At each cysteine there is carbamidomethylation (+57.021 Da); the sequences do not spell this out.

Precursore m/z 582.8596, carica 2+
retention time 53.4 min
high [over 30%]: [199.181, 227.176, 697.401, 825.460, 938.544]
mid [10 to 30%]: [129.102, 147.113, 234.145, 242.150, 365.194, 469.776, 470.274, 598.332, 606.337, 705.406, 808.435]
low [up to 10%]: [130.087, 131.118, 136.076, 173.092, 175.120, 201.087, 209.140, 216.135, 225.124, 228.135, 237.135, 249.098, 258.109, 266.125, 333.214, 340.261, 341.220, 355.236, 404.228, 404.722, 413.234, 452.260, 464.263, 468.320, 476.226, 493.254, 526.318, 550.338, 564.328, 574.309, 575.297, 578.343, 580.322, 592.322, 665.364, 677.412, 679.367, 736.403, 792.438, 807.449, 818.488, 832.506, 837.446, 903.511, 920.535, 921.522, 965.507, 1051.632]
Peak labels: y1 +K (147.113), y2 +S (234.145), y3 +V (333.214), y4 +H (470.274), y5 +Q (598.332), y6 +V (697.401), y7 +Q (825.460), y7++ (413.234), y8 +L (938.544), y8++ (469.776), y9 +L (1051.632), y9++ (526.318), b2 +LL (227.176), b3 +L (340.261), b4 +Q (468.320), b7 +VQH (832.506), y1-H2O (129.102), y1-NH3 (130.087), y2-H2O (216.135), y4-H2O (452.260), y5-H2O (580.322), y7-H2O (807.449), y7-NH3 (808.435), y7-H2O++ (404.228), y7-NH3++ (404.722), y8-H2O (920.535), y8-NH3 (921.522), a2 (199.181), HV-CO internal (209.140), QV internal (228.135), HV internal (237.135), LQ internal (242.150), QH internal (266.125), LQV internal (341.220), LLQ internal (355.236), VQH internal (365.194), VQHV internal (464.263), QVQH internal (493.254)
Candidate sequences:
1. LLLQVQHVSK - 0.70
2. LILQVQHVSK - 0.30
Leucine and isoleucine cannot be told apart here.
Neutral mass: 1163.705 Da

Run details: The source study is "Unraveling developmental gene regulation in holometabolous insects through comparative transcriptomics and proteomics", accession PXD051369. The sample was taken from Bombyx mori. Sample details: material: whole animal; time: pupa, day 3 post-pupation; stage: pupa. Enzyme used for proteolysis: trypsin. The instrument was Orbitrap Exploris 480, and the fragmentation method was HCD.